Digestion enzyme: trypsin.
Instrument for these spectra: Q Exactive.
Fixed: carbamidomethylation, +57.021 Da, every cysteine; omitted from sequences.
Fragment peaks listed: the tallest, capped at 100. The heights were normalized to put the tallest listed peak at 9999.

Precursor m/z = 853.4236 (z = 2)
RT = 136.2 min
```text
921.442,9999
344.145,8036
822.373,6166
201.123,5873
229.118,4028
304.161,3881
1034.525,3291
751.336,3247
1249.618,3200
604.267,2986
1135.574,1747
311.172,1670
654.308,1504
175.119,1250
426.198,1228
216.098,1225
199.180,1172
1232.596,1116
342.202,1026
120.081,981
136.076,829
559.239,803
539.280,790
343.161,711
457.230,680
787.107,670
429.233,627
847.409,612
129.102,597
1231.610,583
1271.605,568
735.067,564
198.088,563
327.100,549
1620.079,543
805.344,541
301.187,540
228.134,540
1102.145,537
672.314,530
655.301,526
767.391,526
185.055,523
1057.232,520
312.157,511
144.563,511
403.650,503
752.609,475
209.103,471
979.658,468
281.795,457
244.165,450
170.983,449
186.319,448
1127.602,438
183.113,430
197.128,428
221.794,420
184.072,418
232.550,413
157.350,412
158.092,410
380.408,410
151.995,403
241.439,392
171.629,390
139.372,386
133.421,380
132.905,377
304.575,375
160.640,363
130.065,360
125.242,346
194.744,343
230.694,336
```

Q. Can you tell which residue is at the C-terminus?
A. Arginine, written R.

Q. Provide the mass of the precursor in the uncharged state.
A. It is 1704.833 Da, since (m/z − 1.00728) × 2 gives that value.

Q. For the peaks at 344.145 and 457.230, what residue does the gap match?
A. For a gap of 113.085, the match is leucine or isoleucine (L/I), with residue mass 113.084.

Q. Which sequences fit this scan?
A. DLDINTIVAFGQDER
Estimated probability: 99%

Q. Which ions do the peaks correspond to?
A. 175.119 y1 +R; 304.161 y2 +E; 604.267 y5 +GQD; 751.336 y6 +F; 822.373 y7 +A; 921.442 y8 +V; 1034.525 y9 +I; 1135.574 y10 +T; 1249.618 y11 +N; 229.118 b2 +DL; 344.145 b3 +D; 457.230 b4 +I; 672.314 b6 +NT; 158.092 y1-NH3; 805.344 y7-NH3; 1231.610 y11-H2O; 1232.596 y11-NH3; 654.308 b6-H2O; 767.391 b7-H2O; 201.123 a2; 429.233 a4; 198.088 internal-NT-H2O; 216.098 internal-NT; 228.134 internal-IN; 342.202 internal-LDI; 343.161 internal-DIN; 120.081 F immonium

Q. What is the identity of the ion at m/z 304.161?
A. Peak at m/z 304.161, assigned y2: the last 2 residues (ER), charge 1+.